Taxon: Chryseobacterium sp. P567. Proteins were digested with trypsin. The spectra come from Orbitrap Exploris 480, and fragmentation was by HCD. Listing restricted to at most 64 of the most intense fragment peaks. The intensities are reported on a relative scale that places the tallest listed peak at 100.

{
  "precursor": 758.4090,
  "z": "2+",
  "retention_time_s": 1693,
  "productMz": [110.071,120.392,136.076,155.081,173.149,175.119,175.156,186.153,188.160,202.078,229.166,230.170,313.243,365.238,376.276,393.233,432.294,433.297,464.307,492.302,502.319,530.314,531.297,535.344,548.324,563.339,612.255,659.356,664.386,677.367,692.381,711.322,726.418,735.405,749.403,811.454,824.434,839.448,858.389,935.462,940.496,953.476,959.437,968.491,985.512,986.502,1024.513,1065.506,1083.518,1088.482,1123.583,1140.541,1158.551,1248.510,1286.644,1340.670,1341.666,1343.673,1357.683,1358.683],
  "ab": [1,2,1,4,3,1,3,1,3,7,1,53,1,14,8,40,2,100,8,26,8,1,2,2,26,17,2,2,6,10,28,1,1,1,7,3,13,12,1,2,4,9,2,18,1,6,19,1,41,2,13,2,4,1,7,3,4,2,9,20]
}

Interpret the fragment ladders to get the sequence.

The neutral mass of the precursor (m/z 758.4090, 2+) is 1514.803 Da.

Stepping through the y ions from the C-terminus, beginning from water plus a proton (19.018):
y1 376.276: +357.258 = K(+229.16)
y2 433.297: +57.021 = G
y3 548.324: +115.027 = D
y4 677.367: +129.043 = E
y5 824.434: +147.067 = F
y6 953.476: +129.042 = E
y7 1024.513: +71.037 = A
y8 1123.583: +99.070 = V
What remains between the final y ion and the whole peptide (MH+)? 392.23 = Y with the terminal +229.16

We read the b series from the N-terminus, starting from a proton (1.007):
b1 393.233: +392.226 = Y with the terminal +229.16
b2 492.302: +99.069 = V
b3 563.339: +71.037 = A
b4 692.381: +129.042 = E
b5 839.448: +147.067 = F
b6 968.491: +129.043 = E
b7 1083.518: +115.027 = D
b8 1140.541: +57.023 = G
From the final b ion to the whole peptide (MH+ minus water): 357.26 = K(+229.16)

Matched peptide: (+229.16)-YVAEFEDGK(+229.16). Calculated mass: 1514.802 Da.

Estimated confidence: confident
Interpreted peaks: y1 at 376.28; y2 at 433.30; y3 at 548.32; y4 at 677.37; y5 at 824.43; y6 at 953.48; y7 at 1024.51; y8 at 1123.58; b1 at 393.23; b2 at 492.30; b3 at 563.34; b4 at 692.38; b5 at 839.45; b6 at 968.49; b7 at 1083.52; b8 at 1140.54; y3-H2O at 530.31; y3-NH3 at 531.30; y4-H2O at 659.36; y6-H2O at 935.46; b7-H2O at 1065.51; a1 at 365.24; a2 at 464.31; a3 at 535.34; a4 at 664.39; a5 at 811.45; a6 at 940.50; precursor-H2O++ at 749.40; imm. Y at 136.08; intact tag at 230.17